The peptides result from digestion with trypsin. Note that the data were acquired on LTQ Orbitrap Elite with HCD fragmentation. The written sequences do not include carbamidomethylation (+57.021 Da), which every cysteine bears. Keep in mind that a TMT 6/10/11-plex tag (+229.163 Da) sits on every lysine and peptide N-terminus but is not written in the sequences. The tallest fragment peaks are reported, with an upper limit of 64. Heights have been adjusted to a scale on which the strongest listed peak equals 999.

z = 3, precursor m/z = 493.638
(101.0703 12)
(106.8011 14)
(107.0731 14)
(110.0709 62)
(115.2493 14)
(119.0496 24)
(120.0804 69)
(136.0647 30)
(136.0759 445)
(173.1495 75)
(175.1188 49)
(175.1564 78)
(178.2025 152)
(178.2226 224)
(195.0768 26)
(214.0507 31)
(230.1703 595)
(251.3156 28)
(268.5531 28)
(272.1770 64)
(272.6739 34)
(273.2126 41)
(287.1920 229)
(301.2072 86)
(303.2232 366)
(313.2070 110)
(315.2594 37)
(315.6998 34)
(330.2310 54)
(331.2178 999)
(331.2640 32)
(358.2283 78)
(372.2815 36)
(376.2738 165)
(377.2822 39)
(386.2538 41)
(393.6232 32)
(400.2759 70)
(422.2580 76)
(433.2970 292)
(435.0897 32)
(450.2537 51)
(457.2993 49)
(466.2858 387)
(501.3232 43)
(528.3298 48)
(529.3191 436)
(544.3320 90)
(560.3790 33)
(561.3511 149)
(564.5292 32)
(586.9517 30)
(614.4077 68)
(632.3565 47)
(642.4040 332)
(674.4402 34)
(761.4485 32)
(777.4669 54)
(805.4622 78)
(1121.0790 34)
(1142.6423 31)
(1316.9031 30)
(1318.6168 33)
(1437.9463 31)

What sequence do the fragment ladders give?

Precursor m/z 493.638, charge 3+, neutral mass 1477.892 Da.

y series, read from the C-terminus, starting from water plus a proton (19.018):
y1 376.2738: +357.2560 = K(+229.16)
y2 433.2970: +57.0232 = G
y3 561.3511: +128.0541 = Q
y4 674.4402: +113.0891 = L/I
From the end of the y ladder to the whole peptide (MH+): 804.46 = unidentified residues

b ladder, read from the N-terminal end, beginning with a proton (1.007):
b1 301.2072: +300.1999 = A with the terminal +229.16
b2 400.2759: +99.0687 = V
b3 529.3191: +129.0432 = E
b4 642.4040: +113.0849 = L/I
b5 805.4622: +163.0582 = Y

Spectrum assigned to AVELYIQGK (calc. 1477.891 Da). Note that the steps do not separate L from I.

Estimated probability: 0.99
Marked peaks:
- 101.07: immonium Q
- 136.08: immonium Y
- 230.17: whole tag
- 273.21: a1
- 301.21: b1
- 372.28: a2
- 376.27: y1
- 400.28: b2
- 433.30: y2
- 501.32: a3
- 529.32: b3
- 544.33: y3-17
- 561.35: y3
- 614.41: a4
- 642.40: b4
- 674.44: y4
- 777.47: a5
- 805.46: b5